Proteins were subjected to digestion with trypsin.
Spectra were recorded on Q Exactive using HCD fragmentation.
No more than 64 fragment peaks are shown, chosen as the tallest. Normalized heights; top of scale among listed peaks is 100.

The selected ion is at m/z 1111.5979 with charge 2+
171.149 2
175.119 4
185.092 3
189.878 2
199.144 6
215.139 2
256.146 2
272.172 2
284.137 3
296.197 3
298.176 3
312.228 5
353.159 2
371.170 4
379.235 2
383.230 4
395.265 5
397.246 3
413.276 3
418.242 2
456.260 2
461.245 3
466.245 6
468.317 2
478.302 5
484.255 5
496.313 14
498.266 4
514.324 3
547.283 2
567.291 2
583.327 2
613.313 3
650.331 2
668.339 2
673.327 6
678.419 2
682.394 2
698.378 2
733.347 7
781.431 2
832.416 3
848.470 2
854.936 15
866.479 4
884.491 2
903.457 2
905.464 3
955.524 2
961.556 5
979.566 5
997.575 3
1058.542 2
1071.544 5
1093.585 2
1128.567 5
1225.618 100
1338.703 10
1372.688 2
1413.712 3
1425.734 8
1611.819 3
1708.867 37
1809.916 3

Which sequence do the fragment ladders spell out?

Precursor: m/z 1111.5979; charge: 2+; neutral mass: 2221.181 Da.

y ions, from the C-terminus, starting at water plus a proton (19.018):
y1 175.119: +156.101 = R
y ion 418.242: +243.123 = perhaps D + K, or R + S (order unknown)
y ion 547.283: +129.041 = E
y ion 733.347: +186.064 = perhaps W, or A + D, or E + G (order unknown)
y ion 832.416: +99.069 = V
y ion 903.457: +71.041 = A
y ion 1071.544: +168.087 = perhaps A + P (order unknown)
y ion 1128.567: +57.023 = G
y ion 1225.618: +97.051 = P
y ion 1338.703: +113.085 = L/I
y ion 1425.734: +87.031 = S
y ion 1611.819: +186.085 = W
y ion 1708.867: +97.048 = P
y ion 1809.916: +101.049 = T
Step from the final y ion to the whole peptide (MH+): 412.27 = an open gap

b series, read from the N-terminus, beginning at a proton (1.007):
b2 199.144: +198.137 = a gap consistent with V + V
b3 312.228: +113.084 = L/I
b4 413.276: +101.048 = T
b5 514.324: +101.048 = T
b ion 884.491: +370.167 = an open gap
b ion 997.575: +113.084 = L/I

Reading, N- to C-terminus: {198.137}LTTPWSLPG{168.087}AV{186.064}E{243.123}R (unresolved stretches are given as masses). Any L could be I.

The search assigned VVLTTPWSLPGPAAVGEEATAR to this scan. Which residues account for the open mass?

Gap 198.137 -> VV (198.137)
Gap 168.087 -> PA (168.090)
Gap 186.064 -> GE (186.064)
Gap 243.123 -> ATA (243.122)
Calculated mass 2221.174 Da; observed 2221.181 Da.

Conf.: firm, 99%
Explained peaks:
ion	m/z
y1	175.119
y4	418.242
y5	547.283
y7	733.347
y8	832.416
y9	903.457
y11	1071.544
y12	1128.567
y13	1225.618
y13^2+	613.313
y14	1338.703
y15	1425.734
y16	1611.819
y17	1708.867
y17^2+	854.936
y18	1809.916
y18^2+	905.464
b2	199.144
b3	312.228
b4	413.276
b5	514.324
b8	884.491
b9	997.575
b4-H2O	395.265
b5-H2O	496.313
b8-H2O	866.479
b9-H2O	979.566
a2	171.149
internal LT	215.139
internal PW-CO	256.146
internal PW	284.137
internal SLP	298.176
internal PWS-H2O	353.159
internal PWS	371.170
internal PWSL	484.255